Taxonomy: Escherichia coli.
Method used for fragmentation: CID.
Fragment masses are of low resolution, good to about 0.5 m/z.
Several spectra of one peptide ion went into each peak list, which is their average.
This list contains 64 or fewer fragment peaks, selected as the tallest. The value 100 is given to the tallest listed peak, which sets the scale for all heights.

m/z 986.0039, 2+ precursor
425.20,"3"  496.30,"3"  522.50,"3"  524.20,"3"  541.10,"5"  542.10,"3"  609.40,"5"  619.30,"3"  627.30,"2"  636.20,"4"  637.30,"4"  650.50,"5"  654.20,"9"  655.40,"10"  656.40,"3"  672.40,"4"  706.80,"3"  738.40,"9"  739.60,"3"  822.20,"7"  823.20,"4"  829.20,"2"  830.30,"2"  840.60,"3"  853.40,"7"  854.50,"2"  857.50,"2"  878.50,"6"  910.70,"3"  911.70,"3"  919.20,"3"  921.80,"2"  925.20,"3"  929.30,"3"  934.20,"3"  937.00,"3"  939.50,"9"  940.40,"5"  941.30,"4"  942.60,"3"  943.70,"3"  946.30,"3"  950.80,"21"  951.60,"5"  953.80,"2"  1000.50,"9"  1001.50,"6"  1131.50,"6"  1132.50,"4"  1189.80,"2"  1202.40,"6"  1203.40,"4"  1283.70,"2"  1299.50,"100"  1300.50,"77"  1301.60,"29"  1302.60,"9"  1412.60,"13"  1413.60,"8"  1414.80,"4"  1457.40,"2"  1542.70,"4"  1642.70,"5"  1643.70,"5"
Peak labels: y3 425.20 | y4 496.30 | b5-H2O 541.10 | y5 609.40 | b6-H2O 654.20 | b6-NH3 655.40 | b6-NH3+i 656.40 | b6 672.40 | y12²⁺ 706.80 | y6 738.40 | y6+i 739.60 | y7 853.40 | y7+i 854.50 | y15²⁺ 878.50 | y8 1000.50 | y8+i 1001.50 | y9 1131.50 | y9+i 1132.50 | y10 1202.40 | y10+i 1203.40 | y11 1299.50 | y11+i 1300.50 | y12 1412.60 | y12+i 1413.60 | y14 1642.70 | y14+i 1643.70
Best match: NTITELPAMFDELAHIR
ID confidence: 0.99
Intensity explained: 64% | Bonds covered: 12 of 16 | Protein: DNA-binding transcriptional repressor YiaJ (yiaJ, P37671) | Position in protein: 189-205 | Protein's organism: Escherichia coli